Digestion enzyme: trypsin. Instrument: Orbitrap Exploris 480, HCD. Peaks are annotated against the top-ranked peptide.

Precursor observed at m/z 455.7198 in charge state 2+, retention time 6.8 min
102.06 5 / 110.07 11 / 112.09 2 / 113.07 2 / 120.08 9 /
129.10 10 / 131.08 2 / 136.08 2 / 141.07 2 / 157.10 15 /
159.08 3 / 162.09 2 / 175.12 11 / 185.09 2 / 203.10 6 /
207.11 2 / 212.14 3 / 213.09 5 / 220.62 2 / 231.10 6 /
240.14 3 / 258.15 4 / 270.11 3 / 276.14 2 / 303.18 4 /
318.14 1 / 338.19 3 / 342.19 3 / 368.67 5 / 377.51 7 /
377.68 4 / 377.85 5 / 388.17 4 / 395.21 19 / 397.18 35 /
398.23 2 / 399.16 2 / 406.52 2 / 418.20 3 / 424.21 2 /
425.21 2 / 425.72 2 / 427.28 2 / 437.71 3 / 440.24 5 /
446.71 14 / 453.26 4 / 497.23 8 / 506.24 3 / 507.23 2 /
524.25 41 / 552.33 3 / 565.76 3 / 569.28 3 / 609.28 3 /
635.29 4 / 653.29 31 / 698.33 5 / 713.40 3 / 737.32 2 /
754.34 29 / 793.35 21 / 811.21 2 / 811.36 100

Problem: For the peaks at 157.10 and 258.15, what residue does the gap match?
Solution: The spacing comes out at 101.05. That corresponds to threonine (T), residue mass 101.05.

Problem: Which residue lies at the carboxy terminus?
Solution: Arginine [R].

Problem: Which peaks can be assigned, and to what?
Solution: y1 +R at 175.12; y2 +Y at 338.19; y3 +G at 395.21; y4 +E at 524.25; y5 +E at 653.29; y6 +T at 754.34; y6 2+ at 377.68; y7 +G at 811.36; b2 +VG at 157.10; b3 +T at 258.15; y4-H2O at 506.24; y4-NH3 at 507.23; y5-H2O at 635.29; y5-H2O 2+ at 318.14; y6-NH3 at 737.32; y6-H2O 2+ at 368.67; y7-H2O at 793.35; y7-H2O 2+ at 397.18; b3-H2O at 240.14; a2 at 129.10; p-H2O 2+ at 446.71; internal-GT-CO at 131.08; internal-GT-H2O at 141.07; internal-GT at 159.08; internal-TE-CO at 203.10; internal-TE-H2O at 213.09; internal-TE at 231.10; E immonium at 102.06; R-NH3 immonium at 112.09; Y immonium at 136.08

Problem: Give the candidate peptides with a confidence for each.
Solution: VGTEEGYR
Confidence: 0.99

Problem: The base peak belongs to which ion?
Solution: m/z 811.36 is due to y7, that is, the last 7 residues (GTEEGYR), charge 1+.